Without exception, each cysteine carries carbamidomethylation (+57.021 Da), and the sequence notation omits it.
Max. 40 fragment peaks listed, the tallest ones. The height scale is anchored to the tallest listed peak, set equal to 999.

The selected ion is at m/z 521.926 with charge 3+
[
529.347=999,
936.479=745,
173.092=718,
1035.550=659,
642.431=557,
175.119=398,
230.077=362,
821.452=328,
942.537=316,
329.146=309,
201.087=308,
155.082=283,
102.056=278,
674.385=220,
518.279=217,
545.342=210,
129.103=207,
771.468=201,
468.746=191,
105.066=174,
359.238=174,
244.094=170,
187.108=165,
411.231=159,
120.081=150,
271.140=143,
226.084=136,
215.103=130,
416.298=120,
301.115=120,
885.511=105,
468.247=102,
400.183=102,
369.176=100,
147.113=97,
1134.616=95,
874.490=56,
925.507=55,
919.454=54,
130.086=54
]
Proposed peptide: AENDVVDFEELKR (confidence 0.99)
Modifications: none | Monoisotopic mass: 1562.7577 Da | Share of listed intensity explained: 61% | Backbone bonds with an ion: 9 of 12 | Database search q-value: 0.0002 | Taxon: Clostridioides difficile | Neutral mass: 1562.756 Da | Order not fixed by the main ion series: A1-E2, N3-D4, L11-K12
Ion assignments:
102.056  imm E
120.081  imm F
173.092  a2
175.119  y1
187.108  int DV-28
201.087  b2
215.103  int DV
226.084  int EN-18
230.077  int ND
244.094  int EN
329.146  int NDV
411.231  y6^2
416.298  y3
468.746  y7^2
518.279  y8^2
545.342  y4
674.385  y5
821.452  y6
919.454  y7-17
936.479  y7
1035.550  y8
1134.616  y9

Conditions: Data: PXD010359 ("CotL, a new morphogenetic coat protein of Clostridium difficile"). Sample from Clostridioides difficile 630. The sample: strain: 630; material: spores; extract: total spore proteins, urea 8 M. Digestion enzyme: trypsin. Precursors were fragmented using HCD; instrument: Q Exactive HF.